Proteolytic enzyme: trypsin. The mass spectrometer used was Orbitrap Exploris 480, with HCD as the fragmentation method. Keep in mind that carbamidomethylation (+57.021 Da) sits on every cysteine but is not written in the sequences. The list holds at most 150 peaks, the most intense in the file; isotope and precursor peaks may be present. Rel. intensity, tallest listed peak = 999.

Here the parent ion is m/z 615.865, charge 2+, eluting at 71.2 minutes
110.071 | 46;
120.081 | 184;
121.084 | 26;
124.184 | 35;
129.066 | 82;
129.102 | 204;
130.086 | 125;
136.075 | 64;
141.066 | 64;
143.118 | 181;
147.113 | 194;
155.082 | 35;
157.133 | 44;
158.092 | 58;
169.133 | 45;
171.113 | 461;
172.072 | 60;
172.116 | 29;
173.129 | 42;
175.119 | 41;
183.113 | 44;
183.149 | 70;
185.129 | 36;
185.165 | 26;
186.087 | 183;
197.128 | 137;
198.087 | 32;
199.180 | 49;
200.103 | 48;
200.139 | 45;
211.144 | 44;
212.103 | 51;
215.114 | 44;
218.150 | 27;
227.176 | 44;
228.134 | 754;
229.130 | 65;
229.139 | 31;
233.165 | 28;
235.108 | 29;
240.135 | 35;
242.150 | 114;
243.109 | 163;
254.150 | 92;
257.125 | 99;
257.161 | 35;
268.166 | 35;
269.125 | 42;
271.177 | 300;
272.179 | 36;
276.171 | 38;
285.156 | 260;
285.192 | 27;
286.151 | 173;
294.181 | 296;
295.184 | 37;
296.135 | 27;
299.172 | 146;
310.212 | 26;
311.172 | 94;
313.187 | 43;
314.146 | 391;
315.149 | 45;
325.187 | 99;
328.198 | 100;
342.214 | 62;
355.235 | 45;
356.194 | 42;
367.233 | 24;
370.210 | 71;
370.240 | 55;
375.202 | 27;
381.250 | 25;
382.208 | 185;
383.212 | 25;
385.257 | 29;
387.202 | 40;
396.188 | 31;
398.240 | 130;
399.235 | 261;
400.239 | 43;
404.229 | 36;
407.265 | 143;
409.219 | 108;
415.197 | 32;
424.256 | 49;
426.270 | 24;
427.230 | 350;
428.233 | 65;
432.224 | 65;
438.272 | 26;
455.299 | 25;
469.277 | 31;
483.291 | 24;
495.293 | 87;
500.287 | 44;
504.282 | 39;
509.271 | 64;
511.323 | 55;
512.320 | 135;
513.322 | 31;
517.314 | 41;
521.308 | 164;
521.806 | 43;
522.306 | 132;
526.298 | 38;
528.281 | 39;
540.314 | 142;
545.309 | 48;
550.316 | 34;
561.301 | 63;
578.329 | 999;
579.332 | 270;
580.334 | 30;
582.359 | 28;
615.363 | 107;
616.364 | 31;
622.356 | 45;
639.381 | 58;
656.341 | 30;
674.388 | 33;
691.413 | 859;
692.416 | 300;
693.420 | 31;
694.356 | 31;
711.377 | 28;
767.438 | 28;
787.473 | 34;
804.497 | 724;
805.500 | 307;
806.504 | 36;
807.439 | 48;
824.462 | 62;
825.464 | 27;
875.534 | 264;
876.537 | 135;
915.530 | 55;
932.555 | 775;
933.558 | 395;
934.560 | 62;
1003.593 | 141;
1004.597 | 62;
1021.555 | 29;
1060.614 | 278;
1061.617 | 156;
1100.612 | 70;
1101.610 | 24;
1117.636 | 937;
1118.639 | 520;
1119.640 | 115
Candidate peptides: {"IGGAGALIGNLFK": "99%"}
Molecular formula: C57H95N15O15
Calculated monoisotopic mass: 1229.7132 Da
Backbone bonds with an ion: 12 of 12
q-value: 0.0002
Observed mass: 1229.715 Da
Annotated peaks: immonium F (120.081), immonium F 13C (121.084), internal GA (129.066), y1-H2O (129.102), y1-NH3 (130.086), a2 (143.118), y1 (147.113), internal AL-CO (157.133), b2 (171.113), internal GN (172.072), b2 13C (172.116), internal AL (185.129), internal GGA (186.087), internal LI-CO (199.180), internal AGA (200.103), a3 (200.139), internal LI (227.176), b3 (228.134), b3 13C (229.139), internal GAL (242.150), internal GGAG (243.109), internal GAGA (257.125), a4 (271.177), a4 13C (272.179), y2-H2O (276.171), internal IGN (285.156), y2 (294.181), y2 13C (295.184), b4 (299.172), internal AGAL (313.187), a5 (328.198), internal GALI (355.235), b5 (356.194), internal NLF (375.202), internal LIGN (398.240), a6 (399.235), a6 13C (400.239), y3 (407.265), b6-H2O (409.219), b6 (427.230), b6 13C (428.233), internal GNLF (432.224), y8 2+ (438.272), y4-NH3 (504.282), a7 (512.320), a7 13C (513.322), y4 (521.308), b7 (540.314), y5-NH3 (561.301), y5 (578.329), y5 13C (579.332), y5 13C2 (580.334), y6-NH3 (674.388), y6 (691.413), y6 13C (692.416), y6 13C2 (693.420), y7-NH3 (787.473), y7 (804.497), y7 13C (805.500), y7 13C2 (806.504), b10-NH3 (807.439), b10 (824.462), b10 13C (825.464), y8 (875.534), y8 13C (876.537), y9-NH3 (915.530), y9 (932.555), y9 13C (933.558), y9 13C2 (934.560), y10 (1003.593), y10 13C (1004.597), y11 (1060.614), y11 13C (1061.617), y12-NH3 (1100.612), y12-NH3 13C (1101.610), y12 (1117.636), y12 13C (1118.639), y12 13C2 (1119.640)